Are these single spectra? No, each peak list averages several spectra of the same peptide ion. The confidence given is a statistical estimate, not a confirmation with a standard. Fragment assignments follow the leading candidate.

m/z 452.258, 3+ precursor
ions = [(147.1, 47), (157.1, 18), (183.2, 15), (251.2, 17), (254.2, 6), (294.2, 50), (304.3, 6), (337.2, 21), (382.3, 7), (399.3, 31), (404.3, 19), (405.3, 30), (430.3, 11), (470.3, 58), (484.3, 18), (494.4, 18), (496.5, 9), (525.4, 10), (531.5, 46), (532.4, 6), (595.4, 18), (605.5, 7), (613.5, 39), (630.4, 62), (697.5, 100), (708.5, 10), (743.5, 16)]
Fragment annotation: 147.1 [y1] | 294.2 [y2] | 630.4 [y5] | 743.5 [y6] | 399.3 [b3] | 470.3 [b4] | 531.5 [b10^2+] | 405.3 [y3-NH3] | 382.3 [b3-NH3]
What it could be:
#1 RELAAALHAQFK - 0.99
Calculated monoisotopic mass: 1353.7517 Da | Residues the ladder does not order: R1-L3, H8-Q10

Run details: Species sampled: Zea mays. Fragmentation = HCD. Low-resolution MS/MS; allow 0.5 m/z on fragment masses.